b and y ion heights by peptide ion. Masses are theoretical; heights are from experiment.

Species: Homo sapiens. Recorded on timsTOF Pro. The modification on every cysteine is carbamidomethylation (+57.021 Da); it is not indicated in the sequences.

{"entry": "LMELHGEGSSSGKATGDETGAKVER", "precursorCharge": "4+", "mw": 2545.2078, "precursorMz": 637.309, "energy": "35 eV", "productMz": [245.132, 374.174, 380.719, 403.230, 531.325, 581.789, 602.362, 617.307, 624.317, 659.383, 743.354, 753.381, 760.431, 810.381, 867.403, 889.474, 961.956, 1061.522], "h": [6176, 6977, 2820, 3691, 6308, 9999, 6977, 4631, 6645, 7450, 3557, 4899, 1544, 3557, 4765, 3154, 7987, 3757], "ion": ["b_2", "b_3", "y_7^2", "y_3", "y_4", "y_11^2", "y_5", "y_12^2", "b_5", "y_6", "b_15^2", "y_15^2", "y_7", "b_7", "b_8", "y_8", "y_20^2", "y_10"]}

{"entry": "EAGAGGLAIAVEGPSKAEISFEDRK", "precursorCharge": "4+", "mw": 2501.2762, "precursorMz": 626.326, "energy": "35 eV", "productMz": [556.273, 627.310, 694.352, 732.378, 781.384, 796.899, 846.434, 881.952, 894.468, 910.499, 938.494, 974.013, 1094.548], "h": [3466, 6772, 6694, 7821, 4436, 9999, 7743, 5483, 5483, 4355, 7177, 6611, 5805], "ion": ["b_7", "b_8", "y_5", "y_13^2", "y_6", "y_14^2", "y_15^2", "y_16^2", "y_7", "b_11", "y_17^2", "y_18^2", "y_9"]}

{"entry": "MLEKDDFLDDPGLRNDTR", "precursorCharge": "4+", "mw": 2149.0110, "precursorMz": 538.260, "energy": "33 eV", "productMz": [276.167, 374.174, 464.752, 505.237, 522.265, 579.779, 617.296, 636.321, 661.338, 709.855, 732.323, 824.882, 879.392, 928.496, 953.451, 1158.550], "h": [9999, 5283, 7416, 3147, 5224, 7079, 1910, 4775, 3989, 5786, 4438, 3427, 4494, 2866, 6518, 2641], "ion": ["y_2", "b_3", "y_8^2", "y_4", "y_9^2", "y_10^2", "b_5", "y_11^2", "y_5", "y_12^2", "b_6", "y_14^2", "b_7", "y_8", "y_16^2", "y_10"]}

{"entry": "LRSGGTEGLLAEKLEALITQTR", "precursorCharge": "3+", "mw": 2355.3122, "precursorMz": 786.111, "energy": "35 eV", "productMz": [357.224, 379.693, 404.225, 505.273, 618.357, 701.358, 713.407, 731.441, 758.379, 777.928, 802.478, 813.446, 871.463, 926.531, 931.521, 984.547, 1044.605, 1055.584, 1172.700, 1184.627], "h": [3545, 6596, 3972, 6030, 4963, 6806, 6738, 4680, 1489, 3545, 4184, 9999, 4538, 5600, 4113, 4751, 5390, 6596, 1844, 2624], "ion": ["b_3", "b_8^2", "y_3", "y_4", "y_5", "b_7", "b_14^2", "y_6", "b_8", "b_15^2", "y_7", "b_16^2", "b_9", "b_18^2", "y_8", "b_10", "y_9", "b_11", "y_10", "b_12"]}

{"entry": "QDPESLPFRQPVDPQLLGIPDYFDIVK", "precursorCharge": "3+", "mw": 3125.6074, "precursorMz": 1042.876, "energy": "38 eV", "productMz": [470.188, 498.755, 557.220, 621.361, 670.304, 696.892, 697.857, 755.370, 784.424, 809.448, 866.961, 924.468, 981.010, 996.504, 1009.521, 1066.063, 1109.588, 1114.589, 1166.609, 1229.162, 1490.758], "h": [4399, 6240, 2400, 5839, 4960, 9999, 9198, 7040, 3679, 8158, 6240, 6000, 9999, 5122, 8241, 3120, 4560, 5678, 8080, 3840, 7118], "ion": ["b_4", "y_8^2", "b_5", "y_5", "b_6", "y_12^2", "b_12^2", "b_13^2", "y_6", "y_14^2", "y_15^2", "b_16^2", "b_17^2", "y_8", "b_18^2", "b_19^2", "y_9", "b_20^2", "y_10", "y_21^2", "b_26^2"]}

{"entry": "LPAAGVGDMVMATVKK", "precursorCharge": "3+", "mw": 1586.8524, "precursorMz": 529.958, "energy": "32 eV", "productMz": [339.204, 546.361, 566.330, 677.401, 681.357, 689.365, 776.470, 907.510, 911.466, 1022.537, 1079.559], "h": [4665, 4970, 1091, 9999, 7817, 1212, 4484, 545, 3393, 4665, 3454], "ion": ["y_6^2", "y_5", "b_7", "y_6", "b_8", "y_14^2", "y_7", "y_8", "b_10", "y_9", "y_10"]}